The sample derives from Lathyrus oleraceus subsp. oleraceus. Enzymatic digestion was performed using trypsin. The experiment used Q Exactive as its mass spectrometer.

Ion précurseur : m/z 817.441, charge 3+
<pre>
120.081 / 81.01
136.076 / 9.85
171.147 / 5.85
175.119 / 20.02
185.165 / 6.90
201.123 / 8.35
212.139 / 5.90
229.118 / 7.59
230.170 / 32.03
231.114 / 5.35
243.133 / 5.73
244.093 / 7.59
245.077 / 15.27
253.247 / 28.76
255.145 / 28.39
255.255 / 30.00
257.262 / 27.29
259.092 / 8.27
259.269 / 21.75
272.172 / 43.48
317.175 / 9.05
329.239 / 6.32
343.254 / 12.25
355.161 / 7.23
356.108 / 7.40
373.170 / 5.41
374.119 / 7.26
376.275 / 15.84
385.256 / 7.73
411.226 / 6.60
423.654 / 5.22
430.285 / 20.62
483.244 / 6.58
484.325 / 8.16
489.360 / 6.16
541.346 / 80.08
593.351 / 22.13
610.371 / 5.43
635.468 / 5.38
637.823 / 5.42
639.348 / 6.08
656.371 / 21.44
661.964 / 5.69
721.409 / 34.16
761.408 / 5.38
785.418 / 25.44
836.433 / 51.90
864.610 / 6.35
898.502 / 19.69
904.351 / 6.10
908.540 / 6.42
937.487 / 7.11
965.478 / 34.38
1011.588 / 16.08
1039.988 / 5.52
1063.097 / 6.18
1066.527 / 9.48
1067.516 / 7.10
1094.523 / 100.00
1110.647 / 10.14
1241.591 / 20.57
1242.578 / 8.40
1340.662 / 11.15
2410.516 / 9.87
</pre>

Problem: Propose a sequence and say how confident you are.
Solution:
1. [TMT6plex]-LSYQDEEFVVLLEN[Deamidated]GVIPR (firm)

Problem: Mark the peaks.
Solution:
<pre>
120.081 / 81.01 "imm F"
136.076 / 9.85 "imm Y"
171.147 / 5.85 "?"
175.119 / 20.02 "y1"
185.165 / 6.90 "?"
201.123 / 8.35 "?"
212.139 / 5.90 "?"
229.118 / 7.59 "?"
230.170 / 32.03 "cleaved tag"
231.114 / 5.35 "?"
243.133 / 5.73 "int LE"
244.093 / 7.59 "int QD"
245.077 / 15.27 "int DE"
253.247 / 28.76 "?"
255.145 / 28.39 "y2-17"
255.255 / 30.00 "?"
257.262 / 27.29 "?"
259.092 / 8.27 "int EE"
259.269 / 21.75 "?"
272.172 / 43.48 "y2"
317.175 / 9.05 "?"
329.239 / 6.32 "?"
343.254 / 12.25 "b1"
355.161 / 7.23 "?"
356.108 / 7.40 "int DEE-18"
373.170 / 5.41 "?"
374.119 / 7.26 "int DEE"
376.275 / 15.84 "?"
385.256 / 7.73 "y3"
411.226 / 6.60 "?"
423.654 / 5.22 "?"
430.285 / 20.62 "b2"
483.244 / 6.58 "?"
484.325 / 8.16 "y4"
489.360 / 6.16 "?"
541.346 / 80.08 "y5"
593.351 / 22.13 "b3"
610.371 / 5.43 "?"
635.468 / 5.38 "?"
637.823 / 5.42 "?"
639.348 / 6.08 "y6-17"
656.371 / 21.44 "y6"
661.964 / 5.69 "?"
721.409 / 34.16 "b4"
761.408 / 5.38 "?"
785.418 / 25.44 "y7"
836.433 / 51.90 "b5"
864.610 / 6.35 "?"
898.502 / 19.69 "y8"
904.351 / 6.10 "?"
908.540 / 6.42 "?"
937.487 / 7.11 "a6"
965.478 / 34.38 "b6"
1011.588 / 16.08 "y9"
1039.988 / 5.52 "?"
1063.097 / 6.18 "?"
1066.527 / 9.48 "a7"
1067.516 / 7.10 "?"
1094.523 / 100.00 "b7"
1110.647 / 10.14 "y10"
1241.591 / 20.57 "b8"
1242.578 / 8.40 "?"
1340.662 / 11.15 "b9"
2410.516 / 9.87 "?"
</pre>

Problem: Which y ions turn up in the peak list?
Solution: y1, y2, y3, y4, y5, y6, y7, y8, y9 and y10.

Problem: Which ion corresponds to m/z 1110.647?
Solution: That's y10 at m/z 1110.647, in other words the last 10 residues (VLLENGVIPR), charge 1+.

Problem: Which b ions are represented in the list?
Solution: b1, b2, b3, b4, b5, b6, b7, b8 and b9.